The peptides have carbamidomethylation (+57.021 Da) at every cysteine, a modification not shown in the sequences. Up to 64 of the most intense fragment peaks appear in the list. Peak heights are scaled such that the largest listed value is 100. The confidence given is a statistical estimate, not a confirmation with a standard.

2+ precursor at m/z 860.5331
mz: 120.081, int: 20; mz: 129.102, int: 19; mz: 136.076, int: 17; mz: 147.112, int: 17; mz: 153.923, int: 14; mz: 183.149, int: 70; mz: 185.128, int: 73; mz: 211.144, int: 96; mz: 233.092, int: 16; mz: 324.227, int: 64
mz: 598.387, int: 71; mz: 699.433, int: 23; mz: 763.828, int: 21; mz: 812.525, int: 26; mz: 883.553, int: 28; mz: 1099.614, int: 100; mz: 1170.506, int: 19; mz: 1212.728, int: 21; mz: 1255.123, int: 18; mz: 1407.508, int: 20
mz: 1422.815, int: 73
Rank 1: ALIPLISEALTPIQLK
Reliability: 99%
Modifications: none; Formula: C81H142N18O22; Calculated mass: 1719.0546 Da; Cleavages seen: 8 of 15; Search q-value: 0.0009; Order taken from the database: A1-L2, I3-L5, S7-E8, P12-L15
Marked peaks: y1 (147.112); y5 (598.387); y6 (699.433); y7 (812.525); y8 (883.553); y10 (1099.614); y11 (1212.728); b2 (185.128); y1-H2O (129.102); IP-CO internal (183.149); IP internal (211.144); LIP internal (324.227)

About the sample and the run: Species in the dataset: Dictyostelium discoideum and Salmonella enterica subsp. enterica serovar Typhimurium str. 14028S. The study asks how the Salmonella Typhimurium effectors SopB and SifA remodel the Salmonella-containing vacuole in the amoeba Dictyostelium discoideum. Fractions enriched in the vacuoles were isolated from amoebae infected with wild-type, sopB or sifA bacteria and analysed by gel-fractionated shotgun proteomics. Sample conditions: fraction: gel slice 2. The sample was digested using trypsin. Mass spectrometer Q Exactive, fragmentation HCD.